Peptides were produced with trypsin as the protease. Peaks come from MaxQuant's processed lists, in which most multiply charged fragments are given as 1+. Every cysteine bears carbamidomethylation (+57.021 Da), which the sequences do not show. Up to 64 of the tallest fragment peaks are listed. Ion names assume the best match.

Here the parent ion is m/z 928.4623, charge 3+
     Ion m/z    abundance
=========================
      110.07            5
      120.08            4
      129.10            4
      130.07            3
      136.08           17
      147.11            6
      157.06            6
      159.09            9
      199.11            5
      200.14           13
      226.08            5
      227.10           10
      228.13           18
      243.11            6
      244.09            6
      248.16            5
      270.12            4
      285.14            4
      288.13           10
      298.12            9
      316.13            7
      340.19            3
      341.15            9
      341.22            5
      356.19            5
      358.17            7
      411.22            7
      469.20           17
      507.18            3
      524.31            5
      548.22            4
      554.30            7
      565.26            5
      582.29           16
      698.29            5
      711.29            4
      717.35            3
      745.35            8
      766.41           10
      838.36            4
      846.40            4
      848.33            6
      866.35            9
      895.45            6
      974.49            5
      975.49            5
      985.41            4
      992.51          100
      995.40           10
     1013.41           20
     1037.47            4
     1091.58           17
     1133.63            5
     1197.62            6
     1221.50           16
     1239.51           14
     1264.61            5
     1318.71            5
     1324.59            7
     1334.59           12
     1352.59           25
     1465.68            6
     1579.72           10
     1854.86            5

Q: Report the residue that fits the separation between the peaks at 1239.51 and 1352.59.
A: A difference of 113.08 is observed; it matches leucine or isoleucine (L/I), residue mass 113.08.

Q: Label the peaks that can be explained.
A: 147.11 (y1 +K); 248.16 (y2 +T); 411.22 (y3 +Y); 524.31 (y4 +L); 766.41 (y6 +NQ); 895.45 (y7 +E); 992.51 (y8 +P); 1091.58 (y9 +V); 1318.71 (y11 +NI); 316.13 (b2 +EW); 866.35 (b6); 1013.41 (b7 +F); 1239.51 (b9 +PE); 1352.59 (b10 +L); 1465.68 (b11 +I); 1579.72 (b12 +N); 129.10 (y1-H2O); 974.49 (y8-H2O); 975.49 (y8-NH3); 298.12 (b2-H2O); 848.33 (b6-H2O); 1221.50 (b9-H2O); 1334.59 (b10-H2O); 288.13 (a2); 838.36 (a6); 985.41 (a7); 1324.59 (a10); 199.11 (internal-PE-CO); 200.14 (internal-IN-CO); 226.08 (internal-EN-H2O); 227.10 (internal-PE); 228.13 (internal-IN); 243.11 (internal-NQ); 244.09 (internal-EN); 285.14 (internal-HF); 340.19 (internal-PEL); 341.15 (internal-PEN); 341.22 (internal-LIN); 356.19 (internal-NQL); 469.20 (internal-PENQ); 582.29 (internal-PENQL); 745.35 (internal-PENQLY); 110.07 (imm(H)); 120.08 (imm(F)); 136.08 (imm(Y)); 159.09 (imm(W))

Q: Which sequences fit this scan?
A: {"EWYSYHFPELINIVPENQLYTK": "99%"}

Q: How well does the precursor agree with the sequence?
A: Calculated m/z 928.4620 implies an error of +0.3 ppm.

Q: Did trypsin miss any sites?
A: No, none.